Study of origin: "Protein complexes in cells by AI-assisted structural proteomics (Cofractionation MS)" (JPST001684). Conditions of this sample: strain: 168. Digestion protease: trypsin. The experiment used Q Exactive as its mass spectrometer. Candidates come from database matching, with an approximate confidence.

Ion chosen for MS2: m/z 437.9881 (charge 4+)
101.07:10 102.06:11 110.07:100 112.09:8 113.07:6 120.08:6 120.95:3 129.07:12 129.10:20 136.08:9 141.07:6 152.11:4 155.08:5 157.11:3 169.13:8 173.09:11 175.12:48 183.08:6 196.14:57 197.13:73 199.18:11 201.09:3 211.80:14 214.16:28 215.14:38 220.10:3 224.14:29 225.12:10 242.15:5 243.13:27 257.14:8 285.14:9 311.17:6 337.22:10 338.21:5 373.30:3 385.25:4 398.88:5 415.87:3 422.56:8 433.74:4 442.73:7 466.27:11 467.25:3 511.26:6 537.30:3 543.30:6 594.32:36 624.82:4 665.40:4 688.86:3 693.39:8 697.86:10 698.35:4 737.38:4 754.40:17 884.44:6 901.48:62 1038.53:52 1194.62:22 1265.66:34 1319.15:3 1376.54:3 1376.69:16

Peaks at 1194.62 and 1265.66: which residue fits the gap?
Gap: 71.04 | Match: alanine (A) | Residue mass: 71.04

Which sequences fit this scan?
QLLEAGVHFGHQTRR - 99%

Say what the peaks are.
a1: 101.07
E immonium: 102.06
H immonium: 110.07
R-17 immonium: 112.09
F immonium: 120.08
AG internal: 129.07
y1-18: 157.11
EA-28 internal: 173.09
y1: 175.12
EA-18 internal: 183.08
EA internal: 201.09
a2: 214.16
LE-28 internal: 215.14
b2-18: 224.14
b2-17: 225.12
b2: 242.15
LE internal: 243.13
HF-28 internal: 257.14
HF internal: 285.14
b3-18: 337.22
b3-17: 338.21
y10^3: 398.88
y11^3: 422.56
y7-17^2: 442.73
b4-18: 466.27
b4-17: 467.25
y8-17^2: 511.26
b5-18: 537.30
y4-17: 543.30
b6-18: 594.32
y11-17^2: 624.82
y12-18^2: 688.86
b7-18: 693.39
y12^2: 697.86
y6-17: 737.38
y6: 754.40
y7-17: 884.44
y7: 901.48
y8: 1038.53
y10: 1194.62
y11: 1265.66
y12-18: 1376.69